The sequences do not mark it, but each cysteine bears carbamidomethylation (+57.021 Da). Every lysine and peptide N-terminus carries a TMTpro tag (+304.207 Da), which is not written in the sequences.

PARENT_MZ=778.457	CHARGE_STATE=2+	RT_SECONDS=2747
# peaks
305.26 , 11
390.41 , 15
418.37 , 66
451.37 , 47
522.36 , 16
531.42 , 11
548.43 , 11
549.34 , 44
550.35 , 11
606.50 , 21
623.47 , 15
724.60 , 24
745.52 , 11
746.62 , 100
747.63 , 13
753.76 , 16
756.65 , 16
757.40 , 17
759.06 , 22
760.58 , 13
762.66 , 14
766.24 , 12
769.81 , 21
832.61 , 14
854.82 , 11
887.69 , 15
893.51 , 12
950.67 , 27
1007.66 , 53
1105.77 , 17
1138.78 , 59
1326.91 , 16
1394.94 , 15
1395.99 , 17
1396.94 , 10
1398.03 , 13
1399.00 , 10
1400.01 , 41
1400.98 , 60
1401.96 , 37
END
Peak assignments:
451.37,y1 +K
522.36,y2 +A
623.47,y3 +T
724.60,y4 +T
950.67,y6 +PE
1007.66,y7 +G
1138.78,y8 +M
418.37,b1 +L
549.34,b2 +M
606.50,b3 +G
832.61,b5 +PE
1105.77,b8 +TTA
531.42,b2-H2O
390.41,a1
769.81,parent-H2O^2+
550.35,b2 iso1
Possible identities:
1. LMGPETTAK	99%
Molecular formula: C56[13C]14H120N12[15N]4O20S
Share of listed intensity explained: 47%
Bonds covered: 7 of 8
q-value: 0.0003
From protein: Glycogen debranching enzyme (AGL, P35573)
Neutral mass: 1554.899 Da

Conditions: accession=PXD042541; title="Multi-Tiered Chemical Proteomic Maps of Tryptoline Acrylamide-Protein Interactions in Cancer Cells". Taxonomy: Homo sapiens. Sample details: strain: Ramos; material: cells. The proteins underwent trypsin digestion. Fragmented by CID. Fragment tolerance: 0.5 m/z.